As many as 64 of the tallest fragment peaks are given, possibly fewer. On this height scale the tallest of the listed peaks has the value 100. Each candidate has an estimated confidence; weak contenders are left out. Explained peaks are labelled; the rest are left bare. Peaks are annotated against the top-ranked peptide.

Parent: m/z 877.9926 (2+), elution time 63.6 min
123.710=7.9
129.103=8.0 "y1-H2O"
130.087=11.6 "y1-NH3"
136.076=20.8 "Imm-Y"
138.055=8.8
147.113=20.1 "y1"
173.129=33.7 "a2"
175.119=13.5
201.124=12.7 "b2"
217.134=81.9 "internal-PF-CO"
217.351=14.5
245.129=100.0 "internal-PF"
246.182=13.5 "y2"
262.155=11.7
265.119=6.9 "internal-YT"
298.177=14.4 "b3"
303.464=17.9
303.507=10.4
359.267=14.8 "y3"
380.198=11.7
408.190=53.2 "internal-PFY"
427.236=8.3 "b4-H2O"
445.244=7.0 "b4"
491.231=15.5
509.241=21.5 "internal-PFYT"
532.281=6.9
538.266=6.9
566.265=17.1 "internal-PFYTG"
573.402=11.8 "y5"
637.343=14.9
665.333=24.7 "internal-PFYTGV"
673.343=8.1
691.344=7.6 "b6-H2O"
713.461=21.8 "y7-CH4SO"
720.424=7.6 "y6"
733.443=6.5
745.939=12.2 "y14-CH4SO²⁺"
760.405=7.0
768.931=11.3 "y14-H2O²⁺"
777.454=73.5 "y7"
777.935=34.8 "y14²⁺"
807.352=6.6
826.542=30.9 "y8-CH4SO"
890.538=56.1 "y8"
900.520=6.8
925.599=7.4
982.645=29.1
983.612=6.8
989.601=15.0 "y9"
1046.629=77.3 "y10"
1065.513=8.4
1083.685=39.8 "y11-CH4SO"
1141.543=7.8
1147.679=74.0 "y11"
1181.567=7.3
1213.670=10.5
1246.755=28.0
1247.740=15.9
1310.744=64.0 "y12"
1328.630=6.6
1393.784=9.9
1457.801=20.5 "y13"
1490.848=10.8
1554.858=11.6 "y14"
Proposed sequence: SLPFYTGVLGM[Oxidation]TLLVK, almost certain
Chemical formula: C83H135N17O22S
Explained intensity: 76%
Backbone bonds with an ion: 13 of 15
Source protein: Lactoylglutathione lyase (Glo1, A1Z6X6)
Taxon: Drosophila melanogaster

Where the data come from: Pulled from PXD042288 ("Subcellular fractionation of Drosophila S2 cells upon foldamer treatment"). The biological material was derived from Drosophila melanogaster. Experimental condition: material: cultured cells; medium: Schneider's Drosophila medium; time: 48 h. enzyme=trypsin. MS2 spectra: HCD, acquired on Q Exactive HF.